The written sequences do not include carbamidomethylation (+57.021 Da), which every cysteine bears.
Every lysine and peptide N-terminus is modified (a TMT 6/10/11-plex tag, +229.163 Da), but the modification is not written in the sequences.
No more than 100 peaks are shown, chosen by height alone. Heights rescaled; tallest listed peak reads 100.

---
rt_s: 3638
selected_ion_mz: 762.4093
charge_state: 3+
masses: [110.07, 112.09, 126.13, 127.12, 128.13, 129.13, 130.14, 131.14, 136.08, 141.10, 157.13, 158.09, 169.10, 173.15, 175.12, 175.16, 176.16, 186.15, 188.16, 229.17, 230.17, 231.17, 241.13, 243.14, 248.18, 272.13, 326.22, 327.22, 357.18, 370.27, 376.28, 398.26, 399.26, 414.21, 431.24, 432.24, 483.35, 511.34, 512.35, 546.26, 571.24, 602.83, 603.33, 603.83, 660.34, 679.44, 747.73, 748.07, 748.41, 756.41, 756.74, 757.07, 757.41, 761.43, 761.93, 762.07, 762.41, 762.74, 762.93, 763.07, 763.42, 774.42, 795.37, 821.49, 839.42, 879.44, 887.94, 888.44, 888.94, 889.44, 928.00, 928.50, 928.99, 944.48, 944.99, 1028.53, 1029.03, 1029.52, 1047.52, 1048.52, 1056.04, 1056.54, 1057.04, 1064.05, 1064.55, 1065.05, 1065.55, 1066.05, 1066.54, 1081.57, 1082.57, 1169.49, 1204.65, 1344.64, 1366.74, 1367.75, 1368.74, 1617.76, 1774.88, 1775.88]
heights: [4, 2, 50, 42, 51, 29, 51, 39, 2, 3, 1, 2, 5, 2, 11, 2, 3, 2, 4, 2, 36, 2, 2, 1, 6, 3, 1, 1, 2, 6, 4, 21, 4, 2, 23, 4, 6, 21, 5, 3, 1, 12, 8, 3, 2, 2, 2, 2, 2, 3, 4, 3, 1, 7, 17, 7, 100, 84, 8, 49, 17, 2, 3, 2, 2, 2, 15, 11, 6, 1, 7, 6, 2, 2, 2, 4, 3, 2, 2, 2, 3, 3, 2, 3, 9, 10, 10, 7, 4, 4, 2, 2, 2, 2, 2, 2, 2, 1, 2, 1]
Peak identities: {"112.09": "immonium R-NH3", "126.13": "reporter", "127.12": "reporter", "128.13": "reporter", "129.13": "reporter", "130.14": "reporter", "131.14": "reporter", "141.10": "PA-CO internal", "158.09": "y1-NH3+", "169.10": "PA internal", "175.12": "y1+", "230.17": "cleaved tag", "231.17": "cleaved tag M+1", "272.13": "y2-NH3+", "327.22": "b1+", "370.27": "a2+", "398.26": "b2+", "399.26": "b2+ M+1", "414.21": "y4-NH3+", "431.24": "y4+", "432.24": "y4+ M+1", "483.35": "a3+", "511.34": "b3+", "512.35": "b3+ M+1", "546.26": "y5+", "571.24": "PAGTED internal", "602.83": "y9++", "603.33": "y9++ M+1", "603.83": "y9++ M+2", "660.34": "y10++", "679.44": "b5+", "756.41": "precursor-H2O+++", "756.74": "precursor-H2O+++ M+1", "757.07": "precursor-H2O+++ M+2", "757.41": "precursor-H2O+++ M+3", "762.41": "precursor+++", "762.74": "precursor+++ M+1", "763.07": "precursor+++ M+2", "839.42": "y14++", "879.44": "y15-NH3++", "887.94": "y15++", "888.44": "y15++ M+1", "888.94": "y15++ M+2", "889.44": "y15++ M+3", "928.00": "b14++", "928.50": "b14++ M+1", "928.99": "b14++ M+2", "944.48": "y16++", "944.99": "y16++ M+1", "1056.04": "b17++", "1056.54": "b17++ M+1", "1057.04": "b17++ M+2", "1081.57": "b9+", "1082.57": "b9+ M+1", "1204.65": "y9+", "1774.88": "y15+", "1775.88": "y15+ M+1"}
Rank 1: PALPAGTEDTAKEDAANR, 0.99
Elemental formula: C91[13C]8H163N25[15N]2O34; Calculated mass: 2284.2065 Da; Intensity explained: 81%; Cleavages seen: 10 of 17; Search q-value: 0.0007; Source protein: Gelsolin (GSN, Q3SX14); Neutral mass: 2284.206 Da

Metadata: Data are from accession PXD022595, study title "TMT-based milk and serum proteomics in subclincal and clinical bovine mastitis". The sample comes from Bos taurus. The sample: material: serum. Digested with trypsin. Note that the instrument was Q Exactive.